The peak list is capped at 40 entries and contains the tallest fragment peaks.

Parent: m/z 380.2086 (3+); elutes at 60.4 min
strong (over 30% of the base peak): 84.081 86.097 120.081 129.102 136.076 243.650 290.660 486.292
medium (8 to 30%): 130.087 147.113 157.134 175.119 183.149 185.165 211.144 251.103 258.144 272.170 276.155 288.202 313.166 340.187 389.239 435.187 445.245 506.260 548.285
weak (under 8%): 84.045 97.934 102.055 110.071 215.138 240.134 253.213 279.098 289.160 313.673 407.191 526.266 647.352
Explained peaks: y1 (147.11), y2 (276.16), y3 (389.24), y4 (486.29), y4(2+) (243.65), b4 (506.26), y1-18 (129.10), y1-17 (130.09), y2-18 (258.14), b2-17 (211.14), int DY-28 (251.10), int DY (279.10), int PLE (340.19), int KDY (407.19), immonium E-18 (84.05), immonium K-17 (84.08), immonium L/I (86.10), immonium E (102.06), immonium F (120.08), immonium Y (136.08)
Best hit: VKDYFPLEK (almost certain)
Elemental formula: C55H83N11O15; Calculated monoisotopic mass: 1137.6070 Da; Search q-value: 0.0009; Protein: Ku domain-containing protein (NEMVEDRAFT_v1g245417, A7SI21); Residues: 334-342; Species: Nematostella vectensis

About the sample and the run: The analysed material came from Nematostella vectensis. The protease used was trypsin. Peptides were fragmented with HCD and the spectra were recorded on Q Exactive.